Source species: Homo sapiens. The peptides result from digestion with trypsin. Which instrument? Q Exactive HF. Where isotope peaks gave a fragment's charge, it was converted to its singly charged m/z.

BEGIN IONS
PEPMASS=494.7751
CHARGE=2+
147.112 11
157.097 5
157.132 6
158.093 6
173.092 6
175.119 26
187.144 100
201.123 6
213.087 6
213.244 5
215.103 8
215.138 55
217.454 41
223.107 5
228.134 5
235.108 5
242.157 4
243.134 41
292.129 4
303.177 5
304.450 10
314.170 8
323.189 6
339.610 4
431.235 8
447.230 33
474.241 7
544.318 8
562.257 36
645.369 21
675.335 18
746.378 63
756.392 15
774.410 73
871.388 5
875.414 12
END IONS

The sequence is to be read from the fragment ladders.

The precursor's neutral mass is 987.536 Da, given m/z 494.7751 and charge 2+.

y-ion ladder, read starting at the C-terminus, from H2O plus a proton (19.018):
y1 175.119: +156.101 = R
y2 303.177: +128.058 = Q
y3 431.235: +128.058 = Q
y4 544.318: +113.083 = L/I
y5 645.369: +101.051 = T
y6 774.410: +129.041 = E
Interval from the last y ion to the full peptide (MH+): 214.13 = possibly L/I + T (order not shown)

Partial sequence: [gap 214.13]ETLQQR. I and L are not distinguished.

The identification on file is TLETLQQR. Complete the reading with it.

The gap of 214.13 is TL, calculated 214.132.
Its calculated mass is 987.535 Da, and the precursor gives 987.536.

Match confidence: 99%
Peak labels:
y1-NH3 158.09
y1 175.12
a2 187.14
b2 215.14
int. LE 243.13
y2 303.18
y5++ 323.19
y3 431.24
y4 544.32
y5 645.37
y6-H2O 756.39
y6 774.41